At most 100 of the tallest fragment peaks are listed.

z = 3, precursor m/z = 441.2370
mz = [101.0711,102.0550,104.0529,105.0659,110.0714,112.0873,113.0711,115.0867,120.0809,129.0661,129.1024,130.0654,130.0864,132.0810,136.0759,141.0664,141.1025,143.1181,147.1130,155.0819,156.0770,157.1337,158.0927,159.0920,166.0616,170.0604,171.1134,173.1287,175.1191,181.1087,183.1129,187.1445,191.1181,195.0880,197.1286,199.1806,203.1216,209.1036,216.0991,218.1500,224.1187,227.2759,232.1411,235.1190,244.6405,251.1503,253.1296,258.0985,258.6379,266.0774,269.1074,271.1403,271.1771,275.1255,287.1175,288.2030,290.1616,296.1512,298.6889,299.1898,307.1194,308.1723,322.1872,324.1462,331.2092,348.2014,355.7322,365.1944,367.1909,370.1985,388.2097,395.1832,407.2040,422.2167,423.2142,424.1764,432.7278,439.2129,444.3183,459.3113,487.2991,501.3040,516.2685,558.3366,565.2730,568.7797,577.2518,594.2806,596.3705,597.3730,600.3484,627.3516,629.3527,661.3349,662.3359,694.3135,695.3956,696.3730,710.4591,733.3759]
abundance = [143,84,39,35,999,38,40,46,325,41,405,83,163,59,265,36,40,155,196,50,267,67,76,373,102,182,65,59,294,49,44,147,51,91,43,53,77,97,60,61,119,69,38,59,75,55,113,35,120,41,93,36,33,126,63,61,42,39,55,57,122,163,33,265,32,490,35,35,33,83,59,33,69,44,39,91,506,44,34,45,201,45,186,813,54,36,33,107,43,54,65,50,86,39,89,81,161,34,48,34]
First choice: HHLQLVGIHMH - highly likely, 95%
Modified residues: none; Chemical formula: C59H92N20O13S; Error: +1.4 ppm; Bond coverage: 8 of 10; Neutral mass: 1320.689 Da; Cleavage: one end was not made by the enzyme; Residues the ladder does not order: G7-I8
What each peak is: 101.0711 [imm Q]; 104.0529 [imm M]; 110.0714 [imm H]; 156.0770 [y1]; 258.6379 [b4^2]; 269.1074 [y2-H2O]; 275.1255 [b2]; 287.1175 [y2]; 370.1985 [b3-H2O]; 388.2097 [b3]; 424.1764 [y3]; 516.2685 [b4]; 594.2806 [y5]; 629.3527 [b5]

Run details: The protein sample was treated with trypsin for digestion. Peptides were fragmented with HCD.